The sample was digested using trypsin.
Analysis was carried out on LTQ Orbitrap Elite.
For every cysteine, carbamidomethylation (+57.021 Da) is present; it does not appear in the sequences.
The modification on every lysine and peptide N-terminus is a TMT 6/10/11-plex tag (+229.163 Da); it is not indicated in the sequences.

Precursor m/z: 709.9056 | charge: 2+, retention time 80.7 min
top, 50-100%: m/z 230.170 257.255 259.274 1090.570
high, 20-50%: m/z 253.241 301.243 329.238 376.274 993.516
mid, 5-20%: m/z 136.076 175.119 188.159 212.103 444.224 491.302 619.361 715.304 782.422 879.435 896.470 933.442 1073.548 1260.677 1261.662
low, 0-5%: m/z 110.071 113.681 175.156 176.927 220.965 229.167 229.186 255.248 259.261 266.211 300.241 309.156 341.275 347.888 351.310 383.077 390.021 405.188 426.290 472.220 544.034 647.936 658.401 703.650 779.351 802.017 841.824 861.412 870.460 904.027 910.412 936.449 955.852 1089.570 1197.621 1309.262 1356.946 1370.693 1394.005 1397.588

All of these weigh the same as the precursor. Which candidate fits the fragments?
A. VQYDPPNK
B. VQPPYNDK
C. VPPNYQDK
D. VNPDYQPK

C
b and y ions that find a matching peak: 3 for A, 4 for B, 9 for C and 3 for D.

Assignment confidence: very strong
Matched peaks:
136.076: Imm-Y
230.170: cleaved tag
301.243: a1+
309.156: int PPN
329.238: b1+
376.274: y1+
426.290: b2+
472.220: int PPNY
491.302: y2+
619.361: y3+
715.304: int PPNYQD
782.422: y4+
879.435: y5-NH3+
896.470: y5+
993.516: y6+
1073.548: y7-NH3+
1090.570: y7+